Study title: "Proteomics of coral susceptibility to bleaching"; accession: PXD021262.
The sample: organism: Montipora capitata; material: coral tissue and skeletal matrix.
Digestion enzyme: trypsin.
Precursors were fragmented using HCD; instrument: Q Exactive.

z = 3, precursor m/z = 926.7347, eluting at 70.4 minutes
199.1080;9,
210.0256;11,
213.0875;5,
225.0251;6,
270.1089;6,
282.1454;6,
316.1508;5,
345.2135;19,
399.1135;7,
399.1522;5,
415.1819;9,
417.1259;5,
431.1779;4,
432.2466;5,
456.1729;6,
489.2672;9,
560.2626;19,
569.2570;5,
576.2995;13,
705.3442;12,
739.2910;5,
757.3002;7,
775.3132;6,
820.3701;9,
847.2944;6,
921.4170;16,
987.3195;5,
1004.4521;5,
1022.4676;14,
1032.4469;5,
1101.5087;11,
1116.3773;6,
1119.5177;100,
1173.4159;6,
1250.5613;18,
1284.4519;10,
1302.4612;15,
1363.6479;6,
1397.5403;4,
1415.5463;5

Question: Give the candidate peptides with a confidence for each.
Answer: SIDDGDEDGPDGELLMPTTDGSESPTK
Estimated confidence: very strong

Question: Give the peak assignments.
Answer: 199.1080 is PT internal; 213.0875 is PD internal; 270.1089 is DGP internal; 316.1508 is b3; 345.2135 is y3; 399.1522 is EDGP internal; 415.1819 is DGEL internal; 417.1259 is DGDE internal; 431.1779 is b4; 432.2466 is y4; 560.2626 is y11++; 705.3442 is y7; 820.3701 is y8; 847.2944 is b8; 921.4170 is y9; 1004.4521 is y10-H2O; 1022.4676 is y10; 1101.5087 is y11-H2O; 1119.5177 is y11; 1173.4159 is b12; 1250.5613 is y12; 1284.4519 is b13-H2O; 1302.4612 is b13; 1363.6479 is y13; 1397.5403 is b14-H2O; 1415.5463 is b14